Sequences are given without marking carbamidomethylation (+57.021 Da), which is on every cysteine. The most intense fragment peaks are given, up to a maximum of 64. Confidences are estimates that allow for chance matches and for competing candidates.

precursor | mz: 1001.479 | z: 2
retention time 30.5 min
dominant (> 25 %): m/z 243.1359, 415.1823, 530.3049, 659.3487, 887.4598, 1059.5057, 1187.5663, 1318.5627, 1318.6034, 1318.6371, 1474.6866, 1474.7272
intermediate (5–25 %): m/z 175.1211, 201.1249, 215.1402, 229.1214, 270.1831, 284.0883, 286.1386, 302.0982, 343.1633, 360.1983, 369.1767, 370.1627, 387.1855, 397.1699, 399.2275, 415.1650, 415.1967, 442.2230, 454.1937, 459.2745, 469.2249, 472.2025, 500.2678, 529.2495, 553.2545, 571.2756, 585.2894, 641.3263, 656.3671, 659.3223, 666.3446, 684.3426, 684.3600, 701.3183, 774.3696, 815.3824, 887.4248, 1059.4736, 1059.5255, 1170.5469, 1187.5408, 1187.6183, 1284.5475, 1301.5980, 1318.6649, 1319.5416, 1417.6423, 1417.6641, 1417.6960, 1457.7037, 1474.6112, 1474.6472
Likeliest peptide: LEGDIGVMQGDLDEAVNAR, very high
Modifications: none
Elemental formula: C82H136N24O32S
Calculated mass: 2000.9473 Da
Bond coverage: 14 of 18
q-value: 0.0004
Precursor neutral mass: 2000.943 Da
Residues the ladder does not order: L1-E2, G3-D4, G10-D11, N17-A18
Peaks accounted for: 175.1211: y1, 215.1402: a2, 243.1359: b2, 270.1831: int. IGV, 284.0883: int. EGD-H2O, 286.1386: int. GDI, 302.0982: int. EGD, 343.1633: int. GDIG, 360.1983: y3, 387.1855: a4, 397.1699: b4-H2O, 415.1823: b4, 459.2745: y4, 530.3049: y5, 585.2894: b6, 641.3263: y6-H2O, 659.3487: y6, 666.3446: b7-H2O, 684.3600: b7, 774.3696: y7, 887.4598: y8, 1059.5057: y10, 1170.5469: y11-NH3, 1187.5663: y11, 1301.5980: y12-NH3, 1318.6034: y12, 1417.6641: y13, 1474.6866: y14

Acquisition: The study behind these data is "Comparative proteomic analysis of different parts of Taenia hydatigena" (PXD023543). Species of origin: Taenia hydatigena. Enzyme: trypsin. For these measurements the instrument was TripleTOF 5600.